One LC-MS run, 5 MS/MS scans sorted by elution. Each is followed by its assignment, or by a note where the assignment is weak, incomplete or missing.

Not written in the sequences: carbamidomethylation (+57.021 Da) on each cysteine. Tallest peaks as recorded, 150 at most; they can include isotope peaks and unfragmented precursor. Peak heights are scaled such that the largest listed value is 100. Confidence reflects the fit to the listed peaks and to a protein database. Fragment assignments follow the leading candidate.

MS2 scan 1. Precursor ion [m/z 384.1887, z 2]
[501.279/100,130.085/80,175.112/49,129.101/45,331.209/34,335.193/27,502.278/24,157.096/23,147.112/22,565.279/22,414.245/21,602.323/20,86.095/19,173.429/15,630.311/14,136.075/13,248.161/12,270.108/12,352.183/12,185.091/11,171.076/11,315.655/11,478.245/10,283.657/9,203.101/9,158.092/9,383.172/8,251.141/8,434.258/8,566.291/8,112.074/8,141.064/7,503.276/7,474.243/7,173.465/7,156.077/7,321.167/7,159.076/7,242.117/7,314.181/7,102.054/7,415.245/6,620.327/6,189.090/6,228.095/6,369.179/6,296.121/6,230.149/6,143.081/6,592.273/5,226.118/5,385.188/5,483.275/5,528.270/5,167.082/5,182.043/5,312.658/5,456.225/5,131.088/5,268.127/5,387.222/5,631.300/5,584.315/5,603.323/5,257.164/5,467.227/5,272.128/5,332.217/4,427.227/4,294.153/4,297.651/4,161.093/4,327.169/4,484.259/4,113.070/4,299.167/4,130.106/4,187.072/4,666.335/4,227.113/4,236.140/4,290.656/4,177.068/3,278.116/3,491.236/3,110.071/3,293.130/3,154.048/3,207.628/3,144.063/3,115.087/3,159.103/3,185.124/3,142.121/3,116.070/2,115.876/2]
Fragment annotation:
331.209	y(3) +GVR
478.245	y(4) +M[Oxidation]
565.279	y(5) +S
666.335	y(6) +T
203.101	b(2) +TT
158.092	y(1)-NH3
257.164	y(2)-NH3
314.181	y(3)-NH3
414.245	y(4)-CH4SO
501.279	y(5)-CH4SO
602.323	y(6)-CH4SO
185.091	b(2)-H2O
272.128	b(3)-H2O
415.245	y(4)-CH4SO isotope
502.278	y(5)-CH4SO isotope
503.276	y(5)-CH4SO 2nd isotope
603.323	y(6)-CH4SO isotope
Top hit: TTSM[Oxidation]GVR - 70%

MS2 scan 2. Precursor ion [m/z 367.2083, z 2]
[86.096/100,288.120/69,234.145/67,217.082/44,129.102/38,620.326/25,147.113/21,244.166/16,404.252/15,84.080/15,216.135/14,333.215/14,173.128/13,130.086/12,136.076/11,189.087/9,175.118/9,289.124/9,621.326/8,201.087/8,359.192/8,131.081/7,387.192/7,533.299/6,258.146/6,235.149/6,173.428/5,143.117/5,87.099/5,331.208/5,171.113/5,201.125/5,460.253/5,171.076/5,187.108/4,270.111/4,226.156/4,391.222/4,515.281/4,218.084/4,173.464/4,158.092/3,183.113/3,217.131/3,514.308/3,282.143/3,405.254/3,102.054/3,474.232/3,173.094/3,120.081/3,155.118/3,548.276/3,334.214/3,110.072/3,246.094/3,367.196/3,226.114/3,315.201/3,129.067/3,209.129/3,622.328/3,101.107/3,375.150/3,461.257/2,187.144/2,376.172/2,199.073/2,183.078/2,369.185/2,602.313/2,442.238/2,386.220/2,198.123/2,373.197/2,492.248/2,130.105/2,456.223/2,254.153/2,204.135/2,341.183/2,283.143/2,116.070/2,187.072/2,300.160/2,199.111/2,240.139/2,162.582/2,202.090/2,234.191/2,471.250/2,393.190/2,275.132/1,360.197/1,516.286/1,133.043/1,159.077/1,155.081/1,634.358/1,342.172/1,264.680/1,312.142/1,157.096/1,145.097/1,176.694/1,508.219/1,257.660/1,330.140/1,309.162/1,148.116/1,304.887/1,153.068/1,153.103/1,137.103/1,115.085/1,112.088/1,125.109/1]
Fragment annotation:
147.113	y(1) +K
234.145	y(2) +S
333.215	y(3) +V
404.252	y(4) +A
533.299	y(5) +E
620.326	y(6) +S
201.125	b(2) +IS
129.102	y(1)-H2O
130.086	y(1)-NH3
216.135	y(2)-H2O
315.201	y(3)-H2O
515.281	y(5)-H2O
258.146	y(5)-H2O++
602.313	y(6)-H2O
183.113	b(2)-H2O
173.128	a(2)
143.117	int(AV-CO)
171.113	int(AV)
173.094	int(EA-CO)
183.078	int(EA-H2O)
187.108	int(VS)
189.087	int(SE-CO)
199.073	int(SE-H2O)
201.087	int(EA)
217.082	int(SE)
270.111	int(SEA-H2O)
288.120	int(SEA)
387.192	int(SEAV)
84.080	K-NH3 immonium
86.096	L/I immonium
101.107	K immonium
102.054	E immonium
87.099	L/I immonium isotope
130.105	y(1)-H2O isotope
148.116	y(1) isotope
202.090	int(EA) isotope
218.084	int(SE) isotope
235.149	y(2) isotope
289.124	int(SEA) isotope
405.254	y(4) isotope
516.286	y(5)-H2O isotope
621.326	y(6) isotope
622.328	y(6) 2nd isotope
Top hit: ISEAVSK - 95%
Molecular formula: C31H56N8O12 | Mass error: +0.4 ppm | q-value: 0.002 | From protein: S-adenosylmethionine synthase (metK, Q8RGE5) | Residues: 322-328 | Residues whose order the peaks leave open: none

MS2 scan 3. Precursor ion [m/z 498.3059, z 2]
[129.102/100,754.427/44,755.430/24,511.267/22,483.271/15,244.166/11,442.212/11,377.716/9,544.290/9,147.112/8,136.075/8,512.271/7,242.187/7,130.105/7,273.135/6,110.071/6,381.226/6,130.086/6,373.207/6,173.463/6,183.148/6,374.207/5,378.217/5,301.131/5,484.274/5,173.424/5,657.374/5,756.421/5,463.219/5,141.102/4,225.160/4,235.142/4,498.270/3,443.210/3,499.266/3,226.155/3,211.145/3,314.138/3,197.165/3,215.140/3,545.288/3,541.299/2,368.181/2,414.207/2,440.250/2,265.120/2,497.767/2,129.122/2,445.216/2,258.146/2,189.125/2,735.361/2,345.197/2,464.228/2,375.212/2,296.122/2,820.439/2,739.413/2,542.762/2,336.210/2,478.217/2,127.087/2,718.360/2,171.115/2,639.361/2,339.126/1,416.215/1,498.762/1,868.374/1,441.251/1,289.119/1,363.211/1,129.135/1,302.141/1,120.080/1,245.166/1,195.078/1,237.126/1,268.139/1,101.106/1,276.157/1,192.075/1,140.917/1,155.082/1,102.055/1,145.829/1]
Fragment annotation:
147.112	y(1) +K
244.166	y(2) +P
381.226	y(3) +H
544.290	y(4) +Y
657.374	y(5) +I
754.427	y(6) +P
377.716	y(6)++
242.187	b(2) +LK
129.102	y(1)-H2O
130.086	y(1)-NH3
226.155	y(2)-H2O
225.160	b(2)-NH3
374.207	int(PIY)
511.267	int(PIYH)
101.106	K immonium
110.071	H immonium
136.075	Y immonium
245.166	y(2) isotope
375.212	int(PIY) isotope
378.217	y(6)++ isotope
512.271	int(PIYH) isotope
755.430	y(6) isotope
Top hit: LKPIYHPK - 95%
Molecular formula: C49H78N12O10 | Mass error: +0.9 ppm | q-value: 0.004 | From protein: Diguanylate phosphodiesterase (HMPREF0397_1836, D5RF50) | Residues: 6-13 | Residues whose order the peaks leave open: L1-K2

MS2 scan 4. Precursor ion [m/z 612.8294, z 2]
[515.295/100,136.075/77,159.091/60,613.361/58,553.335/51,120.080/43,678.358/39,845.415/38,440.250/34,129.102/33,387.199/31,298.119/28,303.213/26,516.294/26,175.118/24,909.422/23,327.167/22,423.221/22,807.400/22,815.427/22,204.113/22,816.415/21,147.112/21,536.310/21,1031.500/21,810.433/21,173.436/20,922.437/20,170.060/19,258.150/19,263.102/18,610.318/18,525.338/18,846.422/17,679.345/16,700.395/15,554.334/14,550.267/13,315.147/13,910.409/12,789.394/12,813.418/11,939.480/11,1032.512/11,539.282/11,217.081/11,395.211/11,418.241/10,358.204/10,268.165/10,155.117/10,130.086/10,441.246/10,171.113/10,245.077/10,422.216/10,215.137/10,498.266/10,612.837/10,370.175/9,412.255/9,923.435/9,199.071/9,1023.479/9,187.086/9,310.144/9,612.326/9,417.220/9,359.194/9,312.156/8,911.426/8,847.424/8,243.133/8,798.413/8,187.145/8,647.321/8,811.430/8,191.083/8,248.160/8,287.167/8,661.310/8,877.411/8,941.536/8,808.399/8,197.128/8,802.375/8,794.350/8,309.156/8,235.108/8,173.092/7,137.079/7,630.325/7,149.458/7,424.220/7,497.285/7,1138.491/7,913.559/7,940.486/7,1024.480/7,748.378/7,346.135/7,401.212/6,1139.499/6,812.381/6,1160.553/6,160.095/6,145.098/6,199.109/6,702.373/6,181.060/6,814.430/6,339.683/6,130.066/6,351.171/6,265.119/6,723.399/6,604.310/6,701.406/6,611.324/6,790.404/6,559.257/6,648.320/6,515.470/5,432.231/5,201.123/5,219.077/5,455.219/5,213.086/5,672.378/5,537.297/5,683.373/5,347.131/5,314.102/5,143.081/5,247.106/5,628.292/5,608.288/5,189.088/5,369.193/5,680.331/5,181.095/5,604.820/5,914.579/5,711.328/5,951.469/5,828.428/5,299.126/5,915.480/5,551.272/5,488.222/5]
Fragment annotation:
147.112	y(1) +K
248.160	y(2) +T
539.282	y(4) +YQ
610.318	y(5) +A
723.399	y(6) +I
810.433	y(7) +S
939.480	y(8) +E
173.092	b(2) +AT
129.102	y(1)-H2O
130.086	y(1)-NH3
358.204	y(3)-H2O
359.194	y(3)-NH3
268.165	b(3)-H2O
145.098	a(2)
604.310	parent-NH3++
136.075	Y immonium
137.079	Y immonium isotope
611.324	y(5) isotope
811.430	y(7) isotope
940.486	y(8) isotope
Top hit: ATLESIAYQTK - 95%
Molecular formula: C54H89N13O19 | Mass error: +3.7 ppm | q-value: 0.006 | From protein: Glycerol kinase (glpK, Q8RHZ9) | Residues: 378-388 | Residues whose order the peaks leave open: A1-T2, Y8-Q9

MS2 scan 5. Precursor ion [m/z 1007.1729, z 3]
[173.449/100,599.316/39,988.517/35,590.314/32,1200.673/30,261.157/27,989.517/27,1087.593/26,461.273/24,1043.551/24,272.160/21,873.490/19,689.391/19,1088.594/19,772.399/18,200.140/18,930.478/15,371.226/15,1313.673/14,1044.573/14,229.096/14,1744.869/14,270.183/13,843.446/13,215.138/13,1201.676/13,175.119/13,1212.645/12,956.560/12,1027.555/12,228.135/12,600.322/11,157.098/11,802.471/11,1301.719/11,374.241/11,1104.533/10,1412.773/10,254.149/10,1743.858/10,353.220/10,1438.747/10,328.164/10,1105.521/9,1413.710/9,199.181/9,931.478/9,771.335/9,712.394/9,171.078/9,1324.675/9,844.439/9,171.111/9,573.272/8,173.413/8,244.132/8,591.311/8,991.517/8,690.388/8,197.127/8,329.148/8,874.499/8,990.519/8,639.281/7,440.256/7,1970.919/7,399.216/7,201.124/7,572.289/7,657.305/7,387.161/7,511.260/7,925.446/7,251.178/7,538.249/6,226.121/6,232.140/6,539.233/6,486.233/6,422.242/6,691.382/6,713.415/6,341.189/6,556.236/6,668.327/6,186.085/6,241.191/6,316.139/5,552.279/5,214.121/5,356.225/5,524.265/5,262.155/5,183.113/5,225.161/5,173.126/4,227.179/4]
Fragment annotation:
261.157	y(2) +NK
374.241	y(3) +L
461.273	y(4) +S
590.314	y(5) +E
689.391	y(6) +V
802.471	y(7) +L
873.490	y(8) +A
988.517	y(9) +D
1087.593	y(10) +V
1200.673	y(11) +L
157.098	b(2) +VG
270.183	b(3) +L
371.226	b(4) +T
244.132	y(2)-NH3
844.439	y(15)-NH3++
353.220	b(4)-H2O
440.256	b(5)-H2O
254.149	int(GLT-H2O)
272.160	int(GLT)
328.164	int(NNV)
690.388	y(6) isotope
874.499	y(8) isotope
989.517	y(9) isotope
990.519	y(9) 2nd isotope
991.517	y(9) 3rd isotope
1088.594	y(10) isotope
1201.676	y(11) isotope
Top hit: VGLTSSTNNVNLDEM[Oxidation]DILVDALVESLNK - 90%
Molecular formula: C127H215N33O49S | Mass error: -3.3 ppm | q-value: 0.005 | From protein: FprA family A-type flavoprotein (CJ209_10380, A0A2N6TFM2) | Residues: 378-405 | Residues whose order the peaks leave open: V1-G2, S5-I17, N27-K28

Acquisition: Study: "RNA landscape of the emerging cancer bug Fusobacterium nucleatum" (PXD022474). The sample analysed here came from Fusobacterium nucleatum subsp. nucleatum ATCC 23726. The sample: strain: ATCC 23726. Peptides were produced with trypsin as the protease. Fragmentation: HCD; instrument: Orbitrap Fusion.